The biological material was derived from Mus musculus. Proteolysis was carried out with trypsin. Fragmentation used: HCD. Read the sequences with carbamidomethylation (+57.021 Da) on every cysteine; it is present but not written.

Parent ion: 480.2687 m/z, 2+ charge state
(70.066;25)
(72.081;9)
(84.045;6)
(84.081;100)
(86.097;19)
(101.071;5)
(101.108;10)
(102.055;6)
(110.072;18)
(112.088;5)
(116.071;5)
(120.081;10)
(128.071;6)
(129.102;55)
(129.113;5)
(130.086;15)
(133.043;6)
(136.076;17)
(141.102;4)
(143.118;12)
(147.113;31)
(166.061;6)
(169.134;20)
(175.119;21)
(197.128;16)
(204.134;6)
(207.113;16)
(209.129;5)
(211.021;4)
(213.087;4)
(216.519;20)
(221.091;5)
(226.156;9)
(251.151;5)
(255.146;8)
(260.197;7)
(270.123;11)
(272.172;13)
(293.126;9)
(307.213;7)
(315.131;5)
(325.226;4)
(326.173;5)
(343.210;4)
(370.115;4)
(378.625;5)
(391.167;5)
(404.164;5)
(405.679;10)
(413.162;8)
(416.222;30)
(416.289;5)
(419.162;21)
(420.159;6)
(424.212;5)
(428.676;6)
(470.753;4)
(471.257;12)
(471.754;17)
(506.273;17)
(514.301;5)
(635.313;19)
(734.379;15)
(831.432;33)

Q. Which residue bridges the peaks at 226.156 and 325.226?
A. Subtraction gives 99.070, which matches the residue mass of valine (V) (99.068).

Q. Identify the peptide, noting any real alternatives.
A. KPVEYAPR (very strong, 99%)

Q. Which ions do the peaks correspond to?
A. 84.081 is immonium K-NH3, 831.432 is y7, 416.222 is y7^2+, 70.066 is immonium P, 175.119 is y1, 635.313 is y5, 506.273 is y4, 471.754 is precursor-NH3^2+, 136.076 is immonium Y, 734.379 is y6, 272.172 is y2, 101.108 is a1, 72.081 is immonium V, 226.156 is b2, 255.146 is y2-NH3, 307.213 is b3-H2O, 84.045 is immonium E-H2O, 102.055 is immonium E, 129.113 is immonium R, 209.129 is b2-NH3, 326.173 is internal PVE, 112.088 is immonium R-NH3, 343.210 is y3, 325.226 is b3

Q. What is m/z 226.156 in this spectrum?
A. m/z: 226.156 | Ion: b2 | Description: the first 2 residues (KP), charge 1+

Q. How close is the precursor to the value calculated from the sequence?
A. The computed m/z is 480.2691; the error is therefore -0.8 ppm.

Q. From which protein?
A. Clarin-3 (Clrn3, Q8BHH8), residues 214 to 221.

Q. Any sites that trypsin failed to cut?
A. No site was missed.